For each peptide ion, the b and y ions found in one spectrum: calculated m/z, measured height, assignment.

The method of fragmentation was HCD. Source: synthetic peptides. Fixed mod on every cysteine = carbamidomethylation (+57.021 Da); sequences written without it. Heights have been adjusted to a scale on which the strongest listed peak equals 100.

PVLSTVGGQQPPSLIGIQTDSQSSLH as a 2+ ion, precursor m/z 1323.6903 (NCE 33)
156.077, int 47 "y_1"
197.128, int 69 "b_2"
310.213, int 42 "b_3"
397.245, int 23 "b_4"
443.225, int 21 "y_4"
498.292, int 15 "b_5"
658.315, int 61 "y_6"
773.342, int 17 "y_7"
840.434, int 21 "y_16++"
874.390, int 26 "y_8"
967.521, int 19 "b_10"
1115.533, int 14 "y_10"
1172.554, int 57 "y_11"
1679.860, int 100 "y_16"

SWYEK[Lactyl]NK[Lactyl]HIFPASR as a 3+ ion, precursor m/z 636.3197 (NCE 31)
175.119, int 29 "y_1"
215.624, int 1 "y_4++"
262.151, int 5 "y_2"
274.119, int 100 "b_2"
289.158, int 1 "y_5++"
333.188, int 9 "y_3"
414.230, int 7 "y_7++"
430.241, int 68 "y_4"
437.182, int 3 "b_3"
514.288, int 15 "y_8++"
566.225, int 1 "b_4"
571.309, int 11 "y_9++"
577.309, int 62 "y_5"
609.283, int 3 "b_8++"
665.825, int 1 "b_9++"
671.367, int 37 "y_10++"
690.393, int 30 "y_6"
735.889, int 34 "y_11++"
766.341, int 1 "b_5"
817.420, int 85 "y_12++"
823.404, int 1 "b_12++"
827.452, int 30 "y_7"
910.460, int 1 "y_13++"
1080.500, int 1 "b_7"
1141.611, int 13 "y_9"
1217.559, int 1 "b_8"
1330.643, int 2 "b_9"
1341.727, int 1 "y_10"
1470.770, int 1 "y_11"
1477.711, int 1 "b_10"

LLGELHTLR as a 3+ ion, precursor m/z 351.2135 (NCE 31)
175.119, int 16 "y_1"
227.175, int 5 "b_2"
263.658, int 34 "y_4++"
284.197, int 1 "b_3"
288.203, int 9 "y_2"
320.200, int 30 "y_5++"
332.195, int 1 "b_6++"
382.719, int 1 "b_7++"
384.722, int 9 "y_6++"
389.251, int 33 "y_3"
413.233, int 100 "y_7++"
413.239, int 100 "b_4"
469.775, int 35 "y_8++"
526.310, int 47 "y_4"
639.394, int 19 "y_5"
764.430, int 1 "b_7"
768.436, int 5 "y_6"
825.458, int 12 "y_7"

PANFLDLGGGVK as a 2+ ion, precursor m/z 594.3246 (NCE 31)
147.113, int 34 "y_1"
169.097, int 100 "b_2"
246.181, int 4 "y_2"
283.140, int 73 "b_3"
303.203, int 9 "y_3"
360.224, int 15 "y_4"
417.246, int 27 "y_5"
430.208, int 24 "b_4"
453.258, int 3 "y_9++"
530.330, int 54 "y_6"
543.293, int 3 "b_5"
645.357, int 58 "y_7"
658.320, int 9 "b_6"
758.441, int 61 "y_8"
771.404, int 2 "b_7"
828.425, int 1 "b_8"
885.446, int 1 "b_9"
905.509, int 37 "y_9"
942.468, int 2 "b_10"
1019.552, int 76 "y_10"
1041.536, int 1 "b_11"
1090.589, int 47 "y_11"

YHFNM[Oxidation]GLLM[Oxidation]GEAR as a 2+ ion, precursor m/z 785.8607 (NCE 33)
175.119, int 11 "y_1"
246.156, int 13 "y_2"
301.130, int 100 "b_2"
432.220, int 6 "y_4"
448.198, int 28 "b_3"
562.241, int 5 "b_4"
579.255, int 4 "y_5"
692.340, int 6 "y_6"
704.329, int 14 "y_12++"
709.276, int 2 "b_5"
766.298, int 1 "b_6"
805.424, int 2 "y_7"
862.445, int 10 "y_8"
879.382, int 3 "b_7"
992.466, int 3 "b_8"
1009.481, int 3 "y_9"
1123.523, int 9 "y_10"
1270.592, int 17 "y_11"

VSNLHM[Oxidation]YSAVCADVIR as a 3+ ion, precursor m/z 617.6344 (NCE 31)
175.119, int 100 "y_1"
187.108, int 15 "b_2"
288.203, int 21 "y_2"
301.151, int 5 "b_3"
349.668, int 1 "b_6++"
387.271, int 35 "y_3"
431.200, int 1 "b_7++"
502.298, int 21 "y_4"
510.234, int 19 "b_9++"
551.294, int 5 "b_5"
559.769, int 11 "b_10++"
573.336, int 68 "y_5"
650.805, int 5 "y_11++"
698.329, int 16 "b_6"
775.876, int 3 "y_13++"
832.898, int 8 "y_14++"
861.392, int 17 "b_7"
948.424, int 7 "b_8"
1019.461, int 19 "b_9"
1118.530, int 4 "b_10"

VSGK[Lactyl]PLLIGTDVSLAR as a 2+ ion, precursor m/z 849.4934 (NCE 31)
175.119, int 13 "y_1"
187.108, int 14 "b_2"
244.129, int 2 "b_3"
246.156, int 3 "y_2"
359.240, int 1 "y_3"
444.245, int 24 "b_4"
446.272, int 5 "y_4"
466.264, int 1 "y_9++"
541.298, int 2 "b_5"
545.341, int 12 "y_5"
627.874, int 10 "y_12++"
654.382, int 3 "b_6"
660.367, int 2 "y_6"
727.932, int 2 "y_13++"
761.415, int 7 "y_7"
767.466, int 3 "b_7"
818.437, int 51 "y_8"
880.550, int 1 "b_8"
931.521, int 39 "y_9"
937.572, int 1 "b_9"
1044.605, int 20 "y_10"
1157.689, int 7 "y_11"
1254.742, int 100 "y_12"
1454.858, int 1 "y_13"
1598.911, int 1 "y_15"

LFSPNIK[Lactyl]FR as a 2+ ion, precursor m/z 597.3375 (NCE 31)
175.119, int 64 "y_1"
261.160, int 100 "b_2"
322.187, int 15 "y_2"
348.192, int 22 "b_3"
423.745, int 67 "y_6++"
445.245, int 4 "b_4"
467.261, int 41 "y_7++"
522.303, int 37 "y_3"
559.287, int 2 "b_5"
635.388, int 33 "y_4"
672.372, int 3 "b_6"
749.430, int 26 "y_5"
846.483, int 83 "y_6"
933.515, int 97 "y_7"
1019.556, int 2 "b_8"
1080.584, int 11 "y_8"

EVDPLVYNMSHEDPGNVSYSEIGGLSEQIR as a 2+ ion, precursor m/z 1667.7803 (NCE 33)
175.119, int 26 "y_1"
344.145, int 9 "b_3"
416.262, int 13 "y_3"
441.198, int 10 "b_4"
545.304, int 7 "y_4"
554.282, int 22 "b_5"
632.336, int 25 "y_5"
653.350, int 32 "b_6"
745.420, int 6 "y_6"
802.442, int 17 "y_7"
816.414, int 15 "b_7"
859.463, int 58 "y_8"
930.457, int 8 "b_8"
972.547, int 33 "y_9"
1061.497, int 6 "b_9"
1101.590, int 12 "y_10"
1188.622, int 24 "y_11"
1260.077, int 5 "y_23++"
1341.609, int 13 "y_24++"
1351.685, int 18 "y_12"
1414.631, int 11 "b_12"
1438.717, int 30 "y_13"
1496.211, int 37 "y_27++"
1529.658, int 29 "b_13"
1537.786, int 12 "y_14"
1553.725, int 6 "y_28++"
1708.850, int 7 "y_16"
1805.903, int 100 "y_17"
1920.930, int 10 "y_18"

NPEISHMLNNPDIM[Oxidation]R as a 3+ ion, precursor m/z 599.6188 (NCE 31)
175.119, int 41 "y_1"
212.103, int 28 "b_2"
324.163, int 70 "y_5++"
339.664, int 13 "b_6++"
341.146, int 21 "b_3"
381.184, int 4 "y_6++"
405.184, int 6 "b_7++"
435.238, int 42 "y_3"
438.206, int 1 "y_7++"
454.230, int 10 "b_4"
461.726, int 13 "b_8++"
518.748, int 13 "b_9++"
550.265, int 35 "y_4"
575.769, int 1 "b_10++"
624.296, int 5 "b_11++"
628.797, int 5 "y_10++"
647.318, int 100 "y_5"
672.313, int 10 "y_11++"
678.321, int 17 "b_6"
728.855, int 14 "y_12++"
761.361, int 24 "y_6"
793.377, int 10 "y_13++"
809.361, int 14 "b_7"
841.903, int 1 "y_14++"
875.404, int 20 "y_7"
922.445, int 12 "b_8"
988.488, int 9 "y_8"
1036.488, int 8 "b_9"
1119.529, int 3 "y_9"
1150.531, int 3 "b_10"
1256.587, int 1 "y_10"
1343.620, int 1 "y_11"

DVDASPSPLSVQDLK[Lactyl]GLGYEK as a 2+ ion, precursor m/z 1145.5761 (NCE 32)
147.113, int 36 "y_1"
215.103, int 53 "b_2"
330.130, int 67 "b_3"
401.167, int 48 "b_4"
439.219, int 3 "y_3"
488.199, int 100 "b_5"
496.240, int 58 "y_4"
666.346, int 96 "y_6"
672.284, int 23 "b_7"
761.412, int 8 "y_13++"
841.418, int 35 "b_16++"
853.454, int 18 "y_15++"
866.462, int 21 "y_7"
882.420, int 23 "b_9"
901.980, int 10 "y_16++"
945.496, int 34 "y_17++"
979.546, int 9 "y_8"
1072.523, int 6 "b_20++"
1094.573, int 19 "y_9"
1196.579, int 15 "b_12"
1222.631, int 25 "y_10"
1408.732, int 37 "y_12"
1424.690, int 4 "b_14"
1618.869, int 40 "y_14"

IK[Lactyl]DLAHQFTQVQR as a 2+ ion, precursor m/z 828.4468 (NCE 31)
175.119, int 41 "y_1"
303.178, int 22 "y_2"
314.207, int 37 "b_2"
402.246, int 14 "y_3"
429.234, int 100 "b_3"
513.274, int 3 "b_8++"
522.273, int 33 "y_8++"
530.305, int 17 "y_4"
542.318, int 18 "b_4"
557.791, int 12 "y_9++"
563.798, int 1 "b_9++"
613.356, int 14 "b_5"
614.333, int 33 "y_10++"
627.828, int 1 "b_10++"
631.352, int 20 "y_5"
671.847, int 30 "y_11++"
741.391, int 1 "b_12++"
750.414, int 26 "b_6"
771.905, int 40 "y_12++"
778.421, int 49 "y_6"
878.473, int 21 "b_7"
906.479, int 83 "y_7"
1025.542, int 7 "b_8"
1043.538, int 98 "y_8"
1114.575, int 52 "y_9"
1126.589, int 3 "b_9"
1227.659, int 16 "y_10"
1254.648, int 5 "b_10"
1342.686, int 46 "y_11"
1353.716, int 6 "b_11"
1481.775, int 3 "b_12"
1542.802, int 3 "y_12"

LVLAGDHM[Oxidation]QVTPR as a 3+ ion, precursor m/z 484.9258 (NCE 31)
136.589, int 1 "y_2++"
175.119, int 72 "y_1"
213.160, int 100 "b_2"
272.172, int 50 "y_2"
326.244, int 5 "b_3"
373.219, int 37 "y_3"
427.215, int 4 "b_8++"
442.724, int 14 "y_7++"
472.288, int 15 "y_4"
500.237, int 34 "y_8++"
528.748, int 26 "y_9++"
564.267, int 94 "y_10++"
569.329, int 4 "b_6"
600.346, int 35 "y_5"
620.809, int 92 "y_11++"
670.343, int 7 "y_12++"
747.382, int 22 "y_6"
853.424, int 5 "b_8"
884.441, int 5 "y_7"
1056.489, int 7 "y_9"
1080.551, int 1 "b_10"
1127.526, int 4 "y_10"
1240.610, int 1 "y_11"

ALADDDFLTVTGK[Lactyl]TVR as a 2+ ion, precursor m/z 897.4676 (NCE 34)
175.119, int 20 "y_1"
185.128, int 25 "b_2"
256.166, int 6 "b_3"
274.187, int 3 "y_2"
371.193, int 4 "b_4"
375.235, int 10 "y_3"
486.219, int 4 "b_5"
575.351, int 3 "y_4"
601.246, int 3 "b_6"
632.373, int 24 "y_5"
733.420, int 53 "y_6"
748.315, int 4 "b_7"
832.489, int 43 "y_7"
933.536, int 100 "y_8"
1046.620, int 64 "y_9"
1193.689, int 30 "y_10"
1308.716, int 15 "y_11"
1423.743, int 15 "y_12"
1538.770, int 18 "y_13"
1609.807, int 14 "y_14"